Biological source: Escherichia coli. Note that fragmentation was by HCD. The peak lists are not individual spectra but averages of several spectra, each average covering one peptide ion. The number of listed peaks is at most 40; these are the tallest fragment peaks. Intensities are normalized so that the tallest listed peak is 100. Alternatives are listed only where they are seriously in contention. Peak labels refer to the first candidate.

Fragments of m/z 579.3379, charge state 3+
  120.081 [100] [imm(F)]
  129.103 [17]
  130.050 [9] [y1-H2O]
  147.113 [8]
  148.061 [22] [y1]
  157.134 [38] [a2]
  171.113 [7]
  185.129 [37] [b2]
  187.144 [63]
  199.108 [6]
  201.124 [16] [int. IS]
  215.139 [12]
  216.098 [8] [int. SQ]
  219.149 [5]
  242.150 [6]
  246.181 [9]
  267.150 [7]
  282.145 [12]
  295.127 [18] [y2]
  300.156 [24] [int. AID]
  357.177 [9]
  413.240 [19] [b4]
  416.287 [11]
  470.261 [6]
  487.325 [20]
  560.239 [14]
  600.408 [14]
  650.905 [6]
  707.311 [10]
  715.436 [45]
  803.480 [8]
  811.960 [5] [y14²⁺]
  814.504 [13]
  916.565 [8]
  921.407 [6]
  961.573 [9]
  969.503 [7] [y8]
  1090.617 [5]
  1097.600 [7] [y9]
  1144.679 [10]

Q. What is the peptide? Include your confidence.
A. IAIDILKAKISQFFE
Certainty: firm

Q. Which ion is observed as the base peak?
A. The ion at m/z 120.081 is imm(F), corresponding to the immonium ion of phenylalanine.

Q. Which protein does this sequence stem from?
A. Uridine kinase (udk, P0A8F4), residues 199 to 213.